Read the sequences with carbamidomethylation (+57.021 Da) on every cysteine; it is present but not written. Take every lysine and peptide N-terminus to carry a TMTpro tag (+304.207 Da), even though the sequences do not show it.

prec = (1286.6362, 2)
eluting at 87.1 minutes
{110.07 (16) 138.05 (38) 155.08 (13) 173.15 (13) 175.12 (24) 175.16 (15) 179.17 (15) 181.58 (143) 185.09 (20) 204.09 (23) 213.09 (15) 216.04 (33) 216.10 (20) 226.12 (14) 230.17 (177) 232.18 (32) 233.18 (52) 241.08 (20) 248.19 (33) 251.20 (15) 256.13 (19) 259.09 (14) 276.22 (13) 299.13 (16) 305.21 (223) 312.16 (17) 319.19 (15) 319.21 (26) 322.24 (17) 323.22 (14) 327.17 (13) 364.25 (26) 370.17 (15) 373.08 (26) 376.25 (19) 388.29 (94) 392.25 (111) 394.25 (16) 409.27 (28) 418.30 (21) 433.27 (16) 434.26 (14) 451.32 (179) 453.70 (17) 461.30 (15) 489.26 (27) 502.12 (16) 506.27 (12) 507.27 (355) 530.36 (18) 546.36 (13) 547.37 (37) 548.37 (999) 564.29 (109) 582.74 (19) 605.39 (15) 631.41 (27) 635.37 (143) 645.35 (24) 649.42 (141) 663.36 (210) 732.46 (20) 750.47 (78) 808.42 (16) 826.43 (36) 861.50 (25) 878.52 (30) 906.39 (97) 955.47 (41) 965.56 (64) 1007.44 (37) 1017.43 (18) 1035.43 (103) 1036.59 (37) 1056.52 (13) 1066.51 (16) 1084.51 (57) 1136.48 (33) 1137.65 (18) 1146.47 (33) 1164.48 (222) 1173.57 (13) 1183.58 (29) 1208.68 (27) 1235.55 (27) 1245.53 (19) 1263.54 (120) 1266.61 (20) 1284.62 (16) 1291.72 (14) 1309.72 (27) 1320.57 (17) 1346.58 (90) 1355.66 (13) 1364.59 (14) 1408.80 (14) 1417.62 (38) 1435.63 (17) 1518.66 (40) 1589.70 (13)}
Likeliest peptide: SDGVY(ph)EEVTATASQTTPK
Posterior probability: 99%
Elemental formula: C95[13C]14H177N22[15N]4O42P; Theoretical neutral mass: 2571.2602 Da; Explained intensity: 74%; Bonds covered: 17 of 17; From protein: High affinity immunoglobulin gamma Fc receptor I (Fcgr1, P26151)
Assigned peaks: 548.37 = y2, 507.27 = b2, 305.21 = whole tag, 1164.48 = b7, 663.36 = b4, 451.32 = y1, 635.37 = a4, 649.42 = y3, 1263.54 = b8, 392.25 = b1, 564.29 = b3, 1035.43 = b6, 906.39 = b5, 1346.58 = b9-H2O, 750.47 = y4, 965.56 = y6, 955.47 = y14^2+, 1518.66 = b11-H2O, 1417.62 = b10-H2O, 1036.59 = y7, 1007.44 = a6, 1136.48 = a7, 216.04 = Y(ph) immonium, 1146.47 = b7-H2O, 878.52 = y5, 1235.55 = a8, 1208.68 = y9, 489.26 = b2-H2O, 631.41 = y3-H2O, 1309.72 = y10, 364.25 = a1, 373.08 = int(Y(ph)E), 861.50 = y5-NH3, 645.35 = b4-H2O, 732.46 = y4-H2O, 216.10 = int(SQ), 241.08 = int(EE-H2O), 1245.53 = b8-H2O, 1017.43 = b6-H2O, 530.36 = y2-H2O, 1137.65 = y8, 1435.63 = b10, 502.12 = int(Y(ph)EE), 259.09 = int(EE), 1364.59 = b9, 1408.80 = y11, 1291.72 = y10-H2O, 1589.70 = b12-H2O

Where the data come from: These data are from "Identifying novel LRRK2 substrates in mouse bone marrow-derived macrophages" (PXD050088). The sample was prepared from Mus musculus. Recorded for this sample: material: bone marrow-derived macrophages. Digestion was done with trypsin. The mass spectrometer used was Orbitrap Eclipse, with HCD as the fragmentation method.